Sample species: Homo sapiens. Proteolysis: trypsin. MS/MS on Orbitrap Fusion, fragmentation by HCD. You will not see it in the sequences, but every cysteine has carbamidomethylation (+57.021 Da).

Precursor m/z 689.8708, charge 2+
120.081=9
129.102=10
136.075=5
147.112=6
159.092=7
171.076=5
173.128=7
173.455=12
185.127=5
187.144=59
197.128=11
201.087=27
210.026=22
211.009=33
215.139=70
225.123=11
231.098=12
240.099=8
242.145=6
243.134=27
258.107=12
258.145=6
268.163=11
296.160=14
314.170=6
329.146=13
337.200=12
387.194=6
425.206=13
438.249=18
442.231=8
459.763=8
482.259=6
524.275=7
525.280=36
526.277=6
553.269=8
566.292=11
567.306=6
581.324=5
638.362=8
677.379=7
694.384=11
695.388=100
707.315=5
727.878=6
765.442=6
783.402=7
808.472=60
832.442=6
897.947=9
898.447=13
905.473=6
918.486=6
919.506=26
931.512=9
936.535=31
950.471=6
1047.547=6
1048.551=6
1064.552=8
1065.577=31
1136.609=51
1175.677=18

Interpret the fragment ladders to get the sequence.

The precursor ion (m/z 689.8708, charge 2+) has a neutral mass of 1377.727 Da.

y series read C-terminus first; origin at water plus a proton (19.018):
y? 337.200: +318.182 = a stretch that the mass alone does not identify
y? 438.249: +101.049 = T
y? 525.280: +87.031 = S
y? 638.362: +113.082 = L/I
y? 695.388: +57.026 = G
y? 808.472: +113.084 = L/I
y? 936.535: +128.063 = Q
y? 1065.577: +129.042 = E
y? 1136.609: +71.032 = A
Gap between the last y ion and the whole peptide (MH+): 242.13 = maybe E + L/I, or K + N; order not shown

b fragments, read from the N-terminus, starting with one proton (1.007):
b2 243.134: +242.127 = maybe E + L/I, or K + N; order not shown
b3 314.170: +71.036 = A

That gives <gap 242.127>AEQLGLST<gap 318.182>; these steps do not settle the rest. L stands for leucine or isoleucine, which have the same mass.

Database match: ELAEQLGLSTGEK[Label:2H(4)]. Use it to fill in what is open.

EL weighs 242.127, for the gap of 242.127.
GEK[Label:2H(4)] weighs 318.184, for the gap of 318.182.
Whole peptide: calculated 1377.729 Da, measured 1377.727.

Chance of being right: 0.99
Peak identities: 185.13 [int(LA)], 201.09 [int(AE)], 215.14 [a2], 225.12 [b2-18], 240.10 [int(EQ-18)], 243.13 [b2], 258.11 [int(EQ)], 258.15 [int(GLS)], 296.16 [b3-18], 314.17 [b3], 329.15 [int(AEQ)], 337.20 [y3], 425.21 [b4-18], 438.25 [y4], 442.23 [int(LAEQ)], 459.76 [y9-18^2], 525.28 [y5], 553.27 [b5-18], 638.36 [y6], 677.38 [y7-18], 695.39 [y7], 808.47 [y8], 919.51 [y9-17], 936.54 [y9], 1047.55 [y10-18], 1048.55 [y10-17], 1065.58 [y10], 1136.61 [y11]